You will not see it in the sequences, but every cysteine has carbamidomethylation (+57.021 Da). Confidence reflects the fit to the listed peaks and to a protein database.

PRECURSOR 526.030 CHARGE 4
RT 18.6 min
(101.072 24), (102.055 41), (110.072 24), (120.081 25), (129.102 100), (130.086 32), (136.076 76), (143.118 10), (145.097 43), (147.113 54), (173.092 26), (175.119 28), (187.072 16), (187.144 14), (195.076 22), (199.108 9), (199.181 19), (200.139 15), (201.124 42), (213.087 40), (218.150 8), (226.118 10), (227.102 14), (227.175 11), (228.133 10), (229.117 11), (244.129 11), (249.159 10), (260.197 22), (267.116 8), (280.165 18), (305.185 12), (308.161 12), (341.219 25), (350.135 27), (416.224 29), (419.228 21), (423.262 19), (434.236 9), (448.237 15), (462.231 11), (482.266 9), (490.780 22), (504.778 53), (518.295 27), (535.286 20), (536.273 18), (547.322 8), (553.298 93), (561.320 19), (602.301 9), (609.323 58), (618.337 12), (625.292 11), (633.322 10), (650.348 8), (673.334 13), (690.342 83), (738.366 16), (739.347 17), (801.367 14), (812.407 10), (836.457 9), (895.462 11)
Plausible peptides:
- TADKHKDVIINQEGEYIK (prob. 99%)
Monoisotopic mass: 2100.0851 Da; Intensity explained: 46%; Cleavages seen: 10 of 17; Species: Homo sapiens; Neutral mass: 2100.091 Da; Order not shown by the fragments: T1-A2, D3-V8, G14-E15
Interpreted peaks: 101.07 = immonium Q, 102.06 = immonium E, 110.07 = immonium H, 129.10 = y(1)-H2O+, 130.09 = y(1)-NH3+, 136.08 = immonium Y, 145.10 = a(2)+, 147.11 = y(1)+, 173.09 = b(2)+, 260.20 = y(2)+, 341.22 = int IIN, 350.14 = int GEY, 423.26 = y(3)+, 448.24 = b(8)++, 504.78 = b(9)++, 561.32 = b(10)++, 609.32 = y(5)+, 618.34 = b(11)++, 738.37 = y(6)+, 895.46 = b(8)+

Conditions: The sample comes from Homo sapiens. Sample conditions: material: peripheral blood mononuclear cells; treatment: untreated control; extract: cytoplasmic proteins; method: LC-MS/MS, Q Exactive. The proteins underwent trypsin digestion. Fragmentation = HCD.